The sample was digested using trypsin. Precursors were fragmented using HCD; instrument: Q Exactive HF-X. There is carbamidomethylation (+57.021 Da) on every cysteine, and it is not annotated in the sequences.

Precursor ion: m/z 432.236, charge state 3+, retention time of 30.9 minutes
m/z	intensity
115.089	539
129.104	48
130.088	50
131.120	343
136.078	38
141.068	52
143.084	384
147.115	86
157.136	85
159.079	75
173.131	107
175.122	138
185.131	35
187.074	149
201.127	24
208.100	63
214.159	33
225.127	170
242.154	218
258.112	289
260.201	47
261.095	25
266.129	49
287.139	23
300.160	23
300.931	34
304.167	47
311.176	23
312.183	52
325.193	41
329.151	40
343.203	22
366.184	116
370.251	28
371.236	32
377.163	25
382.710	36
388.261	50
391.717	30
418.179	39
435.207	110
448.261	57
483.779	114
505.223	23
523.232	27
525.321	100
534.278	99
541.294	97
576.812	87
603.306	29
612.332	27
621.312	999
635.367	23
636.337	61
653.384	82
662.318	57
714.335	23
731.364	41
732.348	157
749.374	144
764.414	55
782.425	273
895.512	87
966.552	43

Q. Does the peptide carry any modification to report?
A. Negative.

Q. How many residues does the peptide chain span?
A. A total of 12 residues.

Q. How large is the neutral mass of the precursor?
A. 1293.686 Da, from (m/z − 1.00728) × 3.

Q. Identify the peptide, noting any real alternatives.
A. AAADAIEQHQLK
Confidence in the match: confident
Alternative assignments: none

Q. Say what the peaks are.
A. a2 = 115.089, y1-18 = 129.104, y1-17 = 130.088, b2 = 143.084, y1 = 147.115, int AAD = 258.112, y2 = 260.201, int DAI = 300.160, b4 = 329.151, y3-18 = 370.251, y3-17 = 371.236, y6-18(2+) = 382.710, y3 = 388.261, y6(2+) = 391.717, y7(2+) = 448.261, y8(2+) = 483.779, int EQHQ = 523.232, y4 = 525.321, y9(2+) = 541.294, y10(2+) = 576.812, y11(2+) = 612.332, y5 = 653.384, y6-18 = 764.414, y6 = 782.425, y7 = 895.512, y8 = 966.552

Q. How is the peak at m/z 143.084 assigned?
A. mz=143.084; ion=b2; description=the first 2 residues (AA), charge 1+

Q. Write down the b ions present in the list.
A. b2 and b4.